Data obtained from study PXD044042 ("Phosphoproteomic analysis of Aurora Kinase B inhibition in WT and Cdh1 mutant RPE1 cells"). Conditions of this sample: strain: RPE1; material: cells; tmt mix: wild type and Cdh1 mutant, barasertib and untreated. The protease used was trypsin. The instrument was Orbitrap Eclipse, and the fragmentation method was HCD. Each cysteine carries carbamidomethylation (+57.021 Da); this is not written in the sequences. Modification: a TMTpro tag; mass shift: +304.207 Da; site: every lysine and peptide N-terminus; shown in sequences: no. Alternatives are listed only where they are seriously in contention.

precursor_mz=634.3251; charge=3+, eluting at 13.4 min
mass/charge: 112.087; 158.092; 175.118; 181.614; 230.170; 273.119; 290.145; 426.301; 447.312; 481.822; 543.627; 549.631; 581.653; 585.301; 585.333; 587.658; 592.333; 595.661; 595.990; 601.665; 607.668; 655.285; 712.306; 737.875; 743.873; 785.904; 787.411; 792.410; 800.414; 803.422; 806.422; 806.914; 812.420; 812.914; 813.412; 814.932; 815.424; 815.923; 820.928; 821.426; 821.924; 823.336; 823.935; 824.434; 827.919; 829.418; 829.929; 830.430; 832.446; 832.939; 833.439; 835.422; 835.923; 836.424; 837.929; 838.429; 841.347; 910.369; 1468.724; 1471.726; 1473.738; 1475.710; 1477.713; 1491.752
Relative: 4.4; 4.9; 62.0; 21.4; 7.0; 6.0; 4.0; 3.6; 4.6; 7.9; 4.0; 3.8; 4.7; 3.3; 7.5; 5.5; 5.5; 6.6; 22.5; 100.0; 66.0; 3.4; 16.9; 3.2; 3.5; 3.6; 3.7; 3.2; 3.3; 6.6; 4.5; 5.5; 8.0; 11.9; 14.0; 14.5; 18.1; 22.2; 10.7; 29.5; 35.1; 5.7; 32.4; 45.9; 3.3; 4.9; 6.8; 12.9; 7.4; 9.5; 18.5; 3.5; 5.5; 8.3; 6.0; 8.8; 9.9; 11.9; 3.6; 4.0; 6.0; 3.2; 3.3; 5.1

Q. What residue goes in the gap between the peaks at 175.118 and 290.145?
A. Peak-to-peak difference 115.027; matches aspartate (D), residue mass 115.027.

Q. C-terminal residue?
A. R (arginine).

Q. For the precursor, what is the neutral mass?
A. First m/z − 1.00728, then × 3: 1899.953 Da.

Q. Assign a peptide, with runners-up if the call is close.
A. KRS[Phospho]EGFSMDR
Confidence: secure

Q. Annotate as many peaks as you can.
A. imm(R-NH3) at 112.087, y1-NH3 at 158.092, y1 at 175.118, y2-NH3 at 273.119, y2 at 290.145, b2 2+ at 447.312, b3-H3PO4 2+ at 481.822, precursor-H3PO4 3+ at 601.665, y5 at 655.285, y6 at 712.306, b9-H3PO4 2+ at 814.932, y7-H2O at 823.336, y7 at 841.347, y8-H3PO4 at 910.369

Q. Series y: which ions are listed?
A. y1, y2, y5, y6 and y7.

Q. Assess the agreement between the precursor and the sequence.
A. Taking 634.3247 as the calculated m/z, the error equals +0.6 ppm.

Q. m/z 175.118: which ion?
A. Identity of m/z 175.118: y1 - the last residue (R), charge 1+.

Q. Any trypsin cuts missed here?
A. The number of missed sites is 2: after K1 and R2.